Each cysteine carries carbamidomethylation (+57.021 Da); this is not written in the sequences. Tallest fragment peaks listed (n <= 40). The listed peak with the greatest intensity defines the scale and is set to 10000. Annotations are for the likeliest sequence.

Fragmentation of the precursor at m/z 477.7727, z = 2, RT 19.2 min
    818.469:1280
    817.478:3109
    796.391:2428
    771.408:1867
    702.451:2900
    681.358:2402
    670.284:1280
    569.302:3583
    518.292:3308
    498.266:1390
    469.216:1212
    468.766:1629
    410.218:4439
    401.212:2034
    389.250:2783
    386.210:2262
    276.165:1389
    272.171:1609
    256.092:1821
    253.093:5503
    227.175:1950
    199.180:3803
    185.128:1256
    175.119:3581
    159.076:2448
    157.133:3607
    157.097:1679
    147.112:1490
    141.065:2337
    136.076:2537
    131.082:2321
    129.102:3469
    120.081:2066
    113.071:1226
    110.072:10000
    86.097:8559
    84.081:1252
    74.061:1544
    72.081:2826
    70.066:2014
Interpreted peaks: 175.119 [y1], 276.165 [y2], 389.250 [y3], 702.451 [y6], 817.478 [y7], 253.093 [b2], 468.766 [precursor-H2O^2+], 72.081 [imm V], 74.061 [imm T], 86.097 [imm L/I], 110.072 [imm H]
Plausible peptides:
  HDTLVLTR (0.99)
Formula: C41H71N13O13
Calculated mass: 953.5294 Da
Precursor error: +1.5 ppm
Bonds covered: 5 of 7

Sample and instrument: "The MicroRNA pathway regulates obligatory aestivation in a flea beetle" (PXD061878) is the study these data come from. Organism of origin: Psylliodes chrysocephalus. Recorded for this sample: material: whole body, adult females (pool of 4). Enzymatic digestion was performed using trypsin. Setup: Q Exactive, HCD.